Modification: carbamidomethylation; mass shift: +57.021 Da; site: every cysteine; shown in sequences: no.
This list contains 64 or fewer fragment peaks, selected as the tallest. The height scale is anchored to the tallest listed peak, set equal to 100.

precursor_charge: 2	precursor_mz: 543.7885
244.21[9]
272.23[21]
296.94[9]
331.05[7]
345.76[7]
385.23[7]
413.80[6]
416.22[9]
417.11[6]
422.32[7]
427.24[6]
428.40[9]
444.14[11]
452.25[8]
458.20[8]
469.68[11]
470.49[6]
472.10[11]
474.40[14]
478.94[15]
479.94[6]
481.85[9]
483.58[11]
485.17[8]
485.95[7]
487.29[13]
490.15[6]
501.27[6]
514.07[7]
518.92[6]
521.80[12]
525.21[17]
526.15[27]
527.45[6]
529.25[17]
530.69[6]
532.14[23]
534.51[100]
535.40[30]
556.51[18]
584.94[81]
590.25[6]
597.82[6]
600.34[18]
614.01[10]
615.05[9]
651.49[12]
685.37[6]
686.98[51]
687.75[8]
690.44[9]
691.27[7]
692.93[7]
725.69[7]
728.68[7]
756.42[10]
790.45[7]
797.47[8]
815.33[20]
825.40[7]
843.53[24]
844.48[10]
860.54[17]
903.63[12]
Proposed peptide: GWSGVQSIPR
Posterior probability: 0.99
Mods: none
Elemental formula: C48H75N15O14
Calculated mass: 1085.5618 Da
Mass error: +0.6 ppm
Bond coverage: 6 of 9
From protein: Beta-fructofuranosidase (KP509_18G082000, A0A8T2STB2)
Location: 483-492
Neutral mass: 1085.562 Da
Matched peaks: [(534.51, "p-H2O^2"), (843.53, "y8"), (272.23, "y2"), (815.33, "b8"), (600.34, "y5"), (487.29, "b5"), (472.10, "y4"), (756.42, "y7"), (844.48, "y8+i"), (244.21, "b2"), (797.47, "b8-H2O"), (385.23, "y3"), (825.40, "y8-H2O"), (331.05, "b3"), (422.32, "y8^2"), (685.37, "b7-NH3")]

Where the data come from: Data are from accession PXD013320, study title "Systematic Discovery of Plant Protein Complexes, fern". The origin of the sample is Ceratopteris richardii. Frozen fronds powdered, extracted in Tris/NaCl/NP40 buffer, fractionated by SEC (BioSep SEC-s4000), SP3 bead digestion with trypsin, C18 desalting, Orbitrap Fusion data-dependent CID, 75 min gradient. Recorded for this sample: run type: fraction series; material: frond extract; extract: native extract, size exclusion chromatography. The digesting enzyme was trypsin. Instrument for these spectra: Orbitrap Fusion. Fragments were measured at unit resolution, so match them within 0.5 m/z.